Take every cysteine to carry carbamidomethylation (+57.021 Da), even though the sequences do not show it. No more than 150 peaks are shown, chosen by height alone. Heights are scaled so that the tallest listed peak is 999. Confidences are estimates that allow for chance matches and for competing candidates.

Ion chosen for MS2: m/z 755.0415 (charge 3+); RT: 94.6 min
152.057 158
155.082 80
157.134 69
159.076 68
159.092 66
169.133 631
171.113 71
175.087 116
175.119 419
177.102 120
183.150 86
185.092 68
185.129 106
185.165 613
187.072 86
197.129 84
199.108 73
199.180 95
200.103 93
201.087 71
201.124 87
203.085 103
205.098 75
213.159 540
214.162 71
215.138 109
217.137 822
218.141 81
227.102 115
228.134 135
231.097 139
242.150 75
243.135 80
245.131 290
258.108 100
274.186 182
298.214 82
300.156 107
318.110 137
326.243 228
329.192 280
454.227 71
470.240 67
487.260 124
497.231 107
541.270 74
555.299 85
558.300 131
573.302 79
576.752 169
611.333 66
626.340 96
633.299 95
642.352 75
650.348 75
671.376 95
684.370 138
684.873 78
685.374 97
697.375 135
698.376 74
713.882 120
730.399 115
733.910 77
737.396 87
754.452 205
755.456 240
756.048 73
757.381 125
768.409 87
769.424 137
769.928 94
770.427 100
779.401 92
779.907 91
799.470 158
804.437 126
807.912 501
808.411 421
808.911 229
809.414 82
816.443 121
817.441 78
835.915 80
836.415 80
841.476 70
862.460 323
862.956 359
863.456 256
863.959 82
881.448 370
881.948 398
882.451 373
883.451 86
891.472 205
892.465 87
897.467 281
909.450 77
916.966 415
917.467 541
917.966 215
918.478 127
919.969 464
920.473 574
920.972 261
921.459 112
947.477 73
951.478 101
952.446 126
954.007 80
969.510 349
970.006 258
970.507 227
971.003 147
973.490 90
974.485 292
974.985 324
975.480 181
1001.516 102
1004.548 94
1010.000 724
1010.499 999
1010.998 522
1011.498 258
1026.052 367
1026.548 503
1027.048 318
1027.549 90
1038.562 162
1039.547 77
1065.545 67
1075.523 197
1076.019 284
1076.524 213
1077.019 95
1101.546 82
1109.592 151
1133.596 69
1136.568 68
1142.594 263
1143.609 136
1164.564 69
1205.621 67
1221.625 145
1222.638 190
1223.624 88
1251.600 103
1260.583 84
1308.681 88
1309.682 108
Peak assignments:
175.119	y1
487.260	y5
558.300	y6
671.376	y7
1142.594	y12
713.882	y14^2
779.401	y15^2
807.912	y16^2
881.448	y17^2
916.966	y18^2
974.485	y19^2
1010.000	y20^2
1075.523	y21^2
245.131	b2
470.240	y5-NH3
541.270	y6-NH3
897.467	y10-NH3
217.137	a2
242.150	internal IAG
258.108	internal ADA
318.110	internal MAD
218.141	a2 iso1
779.907	y15^2 iso1
808.411	y16^2 iso1
808.911	y16^2 iso2
809.414	y16^2 iso3
881.948	y17^2 iso1
882.451	y17^2 iso2
917.467	y18^2 iso1
917.966	y18^2 iso2
974.985	y19^2 iso1
975.480	y19^2 iso2
1010.499	y20^2 iso1
1010.998	y20^2 iso2
1011.498	y20^2 iso3
1076.019	y21^2 iso1
1076.524	y21^2 iso2
1077.019	y21^2 iso3
Sequence: IMADAFGMQRPMSGVIAGPSAR (confidence 99%)
PTMs: none | Calculated monoisotopic mass: 2262.1071 Da | Precursor mass error: -2.0 ppm | Share of listed intensity explained: 40% | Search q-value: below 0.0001 | Protein: Hedgehog/Intein (Hint) domain-containing protein (SPO0905, Q5LUZ7) | Species: Ruegeria pomeroyi | Neutral mass: 2262.103 Da | Order taken from the database: Q9-R10, P11-V15, G18-A21

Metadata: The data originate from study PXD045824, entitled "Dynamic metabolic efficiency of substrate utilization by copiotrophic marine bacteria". Species in the dataset: Alteromonas macleodii and Ruegeria pomeroyi DSS-3. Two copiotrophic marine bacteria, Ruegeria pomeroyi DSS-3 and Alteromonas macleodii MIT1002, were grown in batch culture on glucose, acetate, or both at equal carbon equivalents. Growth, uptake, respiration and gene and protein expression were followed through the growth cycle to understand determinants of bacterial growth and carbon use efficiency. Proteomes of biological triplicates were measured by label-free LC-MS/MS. Sample details: strain: DSS-3; material: cells; medium: glucose + acetate. Proteins were cut into peptides with trypsin. Spectra from Orbitrap Fusion.